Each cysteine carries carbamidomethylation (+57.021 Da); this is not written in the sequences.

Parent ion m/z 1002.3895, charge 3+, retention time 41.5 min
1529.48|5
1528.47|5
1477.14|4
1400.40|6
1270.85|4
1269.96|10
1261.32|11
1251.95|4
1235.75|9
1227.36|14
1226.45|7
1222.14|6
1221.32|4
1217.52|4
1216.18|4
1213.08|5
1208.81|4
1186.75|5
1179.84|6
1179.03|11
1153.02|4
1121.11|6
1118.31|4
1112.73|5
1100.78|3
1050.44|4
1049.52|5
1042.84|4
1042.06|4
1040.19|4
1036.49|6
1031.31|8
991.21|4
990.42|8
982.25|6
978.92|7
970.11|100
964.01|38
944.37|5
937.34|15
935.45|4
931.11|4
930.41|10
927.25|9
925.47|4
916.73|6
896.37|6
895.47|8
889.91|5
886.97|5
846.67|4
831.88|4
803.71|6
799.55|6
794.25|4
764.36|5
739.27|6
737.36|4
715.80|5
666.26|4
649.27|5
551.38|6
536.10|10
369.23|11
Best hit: WSDSSKQDDS(+79.97)PSGASYGQDYDLS(+79.97)PPR, probability 0.85; alternatively WSDSSKQDDSPS(+79.97)GASYGQDYDLS(+79.97)PPR, probability 0.10
The peaks do not settle the modification site.
Mods: phosphorylation on S10 and phosphorylation on S23
Elemental formula: C120H175N33O54P2
Calculated monoisotopic mass: 3004.1437 Da
Intensity explained: 52%
Cleavages seen: 13 of 25
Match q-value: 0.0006
Protein match: Cyclin-dependent kinase 12 (Cdk12, Q14AX6)
Species: Mus musculus
Marked peaks for the first candidate:
| m/z | ion |
|---|---|
| 369.23 | y3 |
| 536.10 | y4 |
| 551.38 | y5-H3PO4 |
| 649.27 | y5 |
| 666.26 | y6-H3PO4 |
| 715.80 | b14-H3PO4(2+) |
| 764.36 | y6 |
| 889.91 | b16(2+) |
| 895.47 | y16(2+) |
| 927.25 | y7 |
| 944.37 | y8-H3PO4 |
| 970.11 | parent-H3PO4(3+) |
| 978.92 | y17(2+) |
| 982.25 | b18(2+) |
| 1036.49 | y18(2+) |
| 1118.31 | b10-H3PO4 |
| 1179.03 | b21(2+) |
| 1222.14 | y21(2+) |
| 1227.36 | y10 |
| 1235.75 | b22(2+) |
| 1269.96 | b23-H3PO4(2+) |
| 1400.40 | b12 |
| 1528.47 | b14 |
| 1529.48 | b14 iso1 |

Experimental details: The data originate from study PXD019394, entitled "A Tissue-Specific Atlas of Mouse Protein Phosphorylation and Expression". Sampled organism(s): Mus musculus. Recorded for this sample: run type: fraction series; material: testis; extract: phosphopeptides, SCX-IMAC enrichment; fraction: 5. Digestion was done with trypsin. Acquired on LTQ Orbitrap with CID. Low-resolution MS/MS; allow 0.5 m/z on fragment masses.